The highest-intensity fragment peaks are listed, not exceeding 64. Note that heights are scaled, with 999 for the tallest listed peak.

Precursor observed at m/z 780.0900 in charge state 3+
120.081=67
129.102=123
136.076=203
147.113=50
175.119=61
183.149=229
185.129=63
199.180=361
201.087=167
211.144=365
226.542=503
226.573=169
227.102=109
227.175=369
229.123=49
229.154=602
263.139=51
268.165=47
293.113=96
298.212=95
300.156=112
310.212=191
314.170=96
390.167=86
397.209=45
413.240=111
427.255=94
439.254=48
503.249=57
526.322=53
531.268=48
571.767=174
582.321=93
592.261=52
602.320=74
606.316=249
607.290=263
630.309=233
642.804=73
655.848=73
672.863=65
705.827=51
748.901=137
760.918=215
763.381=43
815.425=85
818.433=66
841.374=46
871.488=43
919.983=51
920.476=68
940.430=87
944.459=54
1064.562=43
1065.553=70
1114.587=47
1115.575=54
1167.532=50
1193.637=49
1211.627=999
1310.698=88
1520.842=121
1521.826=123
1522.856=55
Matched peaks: 129.102 [y1-H2O]; 136.076 [immonium Y]; 147.113 [y1]; 183.149 [internal PI-CO]; 185.129 [internal LA]; 199.180 [a2]; 201.087 [internal AE]; 211.144 [internal PI]; 227.102 [internal EP]; 227.175 [b2]; 263.139 [internal VY]; 268.165 [internal PGL]; 293.113 [internal YE]; 298.212 [b3]; 300.156 [internal AEV]; 310.212 [internal PIV]; 314.170 [internal LAE]; 390.167 [internal YEP]; 397.209 [internal PGLE]; 413.240 [internal LAEV]; 427.255 [b4]; 439.254 [internal EPIV]; 503.249 [internal YEPI]; 526.322 [b5]; 582.321 [internal PGLEGK]; 606.316 [y12++]; 630.309 [y6]; 655.848 [y13++]; 760.918 [y15++]; 815.425 [y8]; 818.433 [b7]; 944.459 [y9]; 1211.627 [y12]; 1310.698 [y13]; 1520.842 [y15]
Rank 1: ILAEVYEPIVPGLEGKPGEAEK
Est. probability: 99%
Other candidates: none found
Formula: C107H172N24O34 | Mass error: +0.6 ppm | Intensity explained: 63% | Bonds covered: 11 of 21 | Protein match: Alcohol dehydrogenase, class IV (Ferpe_1767, H9UE77) | Position in protein: 313-334 | Neutral mass: 2337.248 Da | Residues whose order the peaks leave open: Y6-E7, P8-I9, P11-L13, G15-K16, P17-E21

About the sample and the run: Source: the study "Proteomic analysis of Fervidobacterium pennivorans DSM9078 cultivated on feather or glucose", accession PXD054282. The sample material stems from Fervidobacterium pennivorans DSM 9078. Sample details: strain: DSM 9078; genome: CP003260. Enzymatic digestion was performed using trypsin. Source instrument: Orbitrap Exploris 480.